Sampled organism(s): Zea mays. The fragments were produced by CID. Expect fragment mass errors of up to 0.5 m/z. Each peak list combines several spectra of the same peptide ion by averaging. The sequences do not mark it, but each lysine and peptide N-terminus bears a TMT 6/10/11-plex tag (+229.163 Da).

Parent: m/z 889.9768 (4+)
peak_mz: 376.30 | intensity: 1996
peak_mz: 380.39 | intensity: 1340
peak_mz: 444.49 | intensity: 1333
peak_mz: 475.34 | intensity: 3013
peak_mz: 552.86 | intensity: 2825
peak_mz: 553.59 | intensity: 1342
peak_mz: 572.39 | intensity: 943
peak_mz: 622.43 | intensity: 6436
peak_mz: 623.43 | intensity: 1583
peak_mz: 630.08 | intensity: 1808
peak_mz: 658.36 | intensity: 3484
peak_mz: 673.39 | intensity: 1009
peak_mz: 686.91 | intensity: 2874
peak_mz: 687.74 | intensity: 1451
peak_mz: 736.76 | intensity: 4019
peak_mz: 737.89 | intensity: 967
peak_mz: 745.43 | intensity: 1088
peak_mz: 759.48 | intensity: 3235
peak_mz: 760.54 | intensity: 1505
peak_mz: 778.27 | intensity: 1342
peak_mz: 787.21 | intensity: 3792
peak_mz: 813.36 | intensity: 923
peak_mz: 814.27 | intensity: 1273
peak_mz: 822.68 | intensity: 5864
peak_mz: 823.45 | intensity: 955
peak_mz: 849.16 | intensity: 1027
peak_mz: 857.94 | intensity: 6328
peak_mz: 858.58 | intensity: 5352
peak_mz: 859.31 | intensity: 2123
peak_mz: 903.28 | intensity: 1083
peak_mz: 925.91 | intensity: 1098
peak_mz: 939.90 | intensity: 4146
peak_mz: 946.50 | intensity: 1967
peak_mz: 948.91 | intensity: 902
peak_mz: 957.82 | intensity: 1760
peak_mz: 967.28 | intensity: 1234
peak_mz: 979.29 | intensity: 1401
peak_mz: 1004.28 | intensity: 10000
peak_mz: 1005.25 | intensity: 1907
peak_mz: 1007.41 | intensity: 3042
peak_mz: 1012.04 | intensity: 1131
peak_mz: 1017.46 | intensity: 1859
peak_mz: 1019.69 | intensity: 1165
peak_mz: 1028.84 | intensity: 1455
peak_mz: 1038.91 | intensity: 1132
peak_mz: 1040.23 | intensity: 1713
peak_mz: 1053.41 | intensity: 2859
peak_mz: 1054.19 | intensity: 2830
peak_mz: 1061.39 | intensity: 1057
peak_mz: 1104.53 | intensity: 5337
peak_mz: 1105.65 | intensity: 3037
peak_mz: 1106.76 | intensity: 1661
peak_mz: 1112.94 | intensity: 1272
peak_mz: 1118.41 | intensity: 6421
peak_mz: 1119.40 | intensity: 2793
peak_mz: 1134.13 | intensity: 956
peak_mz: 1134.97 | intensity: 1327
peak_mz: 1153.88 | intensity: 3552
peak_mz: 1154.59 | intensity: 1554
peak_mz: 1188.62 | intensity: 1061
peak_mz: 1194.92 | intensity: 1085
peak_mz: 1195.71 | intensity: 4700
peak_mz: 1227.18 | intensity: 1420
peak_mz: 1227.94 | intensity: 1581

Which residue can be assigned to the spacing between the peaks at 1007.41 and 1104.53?
The difference is 97.12, which corresponds to proline (P), residue mass 97.05.

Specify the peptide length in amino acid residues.
It has 25 residues.

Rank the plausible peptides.
VDVDEVKEVTAAYEVEAM(+15.99)PTFHFVK
Chance of being right: 0.99
Next best: n/a

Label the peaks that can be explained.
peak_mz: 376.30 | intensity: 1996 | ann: y1
peak_mz: 380.39 | intensity: 1340 | ann: y4^2
peak_mz: 444.49 | intensity: 1333 | ann: ?
peak_mz: 475.34 | intensity: 3013 | ann: y2
peak_mz: 552.86 | intensity: 2825 | ann: y7^2
peak_mz: 553.59 | intensity: 1342 | ann: ?
peak_mz: 572.39 | intensity: 943 | ann: ?
peak_mz: 622.43 | intensity: 6436 | ann: y3
peak_mz: 623.43 | intensity: 1583 | ann: y3 isotope
peak_mz: 630.08 | intensity: 1808 | ann: ?
peak_mz: 658.36 | intensity: 3484 | ann: b4
peak_mz: 673.39 | intensity: 1009 | ann: ?
peak_mz: 686.91 | intensity: 2874 | ann: b8^2
peak_mz: 687.74 | intensity: 1451 | ann: ?
peak_mz: 736.76 | intensity: 4019 | ann: b9^2
peak_mz: 737.89 | intensity: 967 | ann: ?
peak_mz: 745.43 | intensity: 1088 | ann: ?
peak_mz: 759.48 | intensity: 3235 | ann: y4
peak_mz: 760.54 | intensity: 1505 | ann: y4 isotope
peak_mz: 778.27 | intensity: 1342 | ann: ?
peak_mz: 787.21 | intensity: 3792 | ann: ?
peak_mz: 813.36 | intensity: 923 | ann: ?
peak_mz: 814.27 | intensity: 1273 | ann: ?
peak_mz: 822.68 | intensity: 5864 | ann: b11^2
peak_mz: 823.45 | intensity: 955 | ann: ?
peak_mz: 849.16 | intensity: 1027 | ann: b12-H2O^2
peak_mz: 857.94 | intensity: 6328 | ann: b12^2
peak_mz: 858.58 | intensity: 5352 | ann: ?
peak_mz: 859.31 | intensity: 2123 | ann: ?
peak_mz: 903.28 | intensity: 1083 | ann: ?
peak_mz: 925.91 | intensity: 1098 | ann: ?
peak_mz: 939.90 | intensity: 4146 | ann: b13^2
peak_mz: 946.50 | intensity: 1967 | ann: ?
peak_mz: 948.91 | intensity: 902 | ann: ?
peak_mz: 957.82 | intensity: 1760 | ann: y14^2
peak_mz: 967.28 | intensity: 1234 | ann: ?
peak_mz: 979.29 | intensity: 1401 | ann: ?
peak_mz: 1004.28 | intensity: 10000 | ann: b14^2
peak_mz: 1005.25 | intensity: 1907 | ann: ?
peak_mz: 1007.41 | intensity: 3042 | ann: y6
peak_mz: 1012.04 | intensity: 1131 | ann: ?
peak_mz: 1017.46 | intensity: 1859 | ann: ?
peak_mz: 1019.69 | intensity: 1165 | ann: ?
peak_mz: 1028.84 | intensity: 1455 | ann: ?
peak_mz: 1038.91 | intensity: 1132 | ann: ?
peak_mz: 1040.23 | intensity: 1713 | ann: ?
peak_mz: 1053.41 | intensity: 2859 | ann: ?
peak_mz: 1054.19 | intensity: 2830 | ann: ?
peak_mz: 1061.39 | intensity: 1057 | ann: ?
peak_mz: 1104.53 | intensity: 5337 | ann: y7
peak_mz: 1105.65 | intensity: 3037 | ann: y7 isotope
peak_mz: 1106.76 | intensity: 1661 | ann: ?
peak_mz: 1112.94 | intensity: 1272 | ann: ?
peak_mz: 1118.41 | intensity: 6421 | ann: b16^2
peak_mz: 1119.40 | intensity: 2793 | ann: ?
peak_mz: 1134.13 | intensity: 956 | ann: ?
peak_mz: 1134.97 | intensity: 1327 | ann: ?
peak_mz: 1153.88 | intensity: 3552 | ann: b17^2
peak_mz: 1154.59 | intensity: 1554 | ann: ?
peak_mz: 1188.62 | intensity: 1061 | ann: ?
peak_mz: 1194.92 | intensity: 1085 | ann: ?
peak_mz: 1195.71 | intensity: 4700 | ann: ?
peak_mz: 1227.18 | intensity: 1420 | ann: b18^2
peak_mz: 1227.94 | intensity: 1581 | ann: ?

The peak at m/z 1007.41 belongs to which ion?
It is y6 at m/z 1007.41: the last 6 residues (TFHFVK), charge 1+.

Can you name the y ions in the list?
y1, y2, y3, y4, y6, y7 and y14.

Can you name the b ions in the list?
b4, b8, b9, b11, b12, b13, b14, b16, b17 and b18.